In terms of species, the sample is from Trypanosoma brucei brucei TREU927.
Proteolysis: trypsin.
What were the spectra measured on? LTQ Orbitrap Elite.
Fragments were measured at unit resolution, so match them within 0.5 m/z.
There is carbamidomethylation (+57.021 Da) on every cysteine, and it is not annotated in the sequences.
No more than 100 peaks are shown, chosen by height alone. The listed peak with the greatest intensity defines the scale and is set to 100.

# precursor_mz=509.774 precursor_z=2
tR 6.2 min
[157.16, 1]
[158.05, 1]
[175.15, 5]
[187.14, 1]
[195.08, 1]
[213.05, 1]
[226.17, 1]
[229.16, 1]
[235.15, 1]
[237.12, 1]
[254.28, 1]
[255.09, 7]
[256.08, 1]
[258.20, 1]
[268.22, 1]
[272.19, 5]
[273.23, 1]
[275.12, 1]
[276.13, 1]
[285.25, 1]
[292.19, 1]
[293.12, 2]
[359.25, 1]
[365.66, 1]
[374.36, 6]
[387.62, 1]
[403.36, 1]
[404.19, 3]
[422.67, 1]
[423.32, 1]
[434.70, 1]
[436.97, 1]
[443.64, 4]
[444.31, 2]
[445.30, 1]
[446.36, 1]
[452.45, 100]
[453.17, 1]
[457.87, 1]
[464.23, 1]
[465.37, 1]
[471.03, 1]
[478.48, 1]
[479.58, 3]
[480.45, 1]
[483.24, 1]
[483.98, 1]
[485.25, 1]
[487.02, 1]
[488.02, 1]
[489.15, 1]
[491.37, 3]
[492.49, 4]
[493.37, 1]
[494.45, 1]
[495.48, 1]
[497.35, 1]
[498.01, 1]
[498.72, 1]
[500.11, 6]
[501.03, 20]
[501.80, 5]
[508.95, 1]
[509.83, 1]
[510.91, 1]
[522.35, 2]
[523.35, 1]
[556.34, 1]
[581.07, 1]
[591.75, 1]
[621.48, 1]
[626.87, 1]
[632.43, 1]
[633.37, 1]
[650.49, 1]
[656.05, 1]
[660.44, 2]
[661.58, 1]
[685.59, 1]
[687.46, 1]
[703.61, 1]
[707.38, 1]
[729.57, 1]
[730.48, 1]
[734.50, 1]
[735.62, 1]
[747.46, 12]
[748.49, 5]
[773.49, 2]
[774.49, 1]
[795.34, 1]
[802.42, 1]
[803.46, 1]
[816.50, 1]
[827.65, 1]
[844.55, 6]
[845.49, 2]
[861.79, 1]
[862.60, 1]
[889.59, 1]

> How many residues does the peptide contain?
Residue count: 8.

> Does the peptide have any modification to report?
Modifications to report: none.

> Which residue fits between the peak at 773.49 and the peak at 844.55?
They sit 71.06 apart, and that matches alanine (A) (residue mass 71.04).

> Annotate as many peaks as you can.
175.15 = y_1, 747.46 = y_6, 374.36 = y_6++, 452.45 = y_7++, 272.19 = b_2, 773.49 = b_6, 844.55 = b_7, 255.09 = b_2-NH3, 501.03 = precursor-H2O++, 748.49 = y_6 13C, 774.49 = b_6 13C, 845.49 = b_7 13C

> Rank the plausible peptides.
  DRPQYLAR | 99%

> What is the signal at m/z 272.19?
That peak, m/z 272.19, is b_2: the first 2 residues (DR), charge 1+.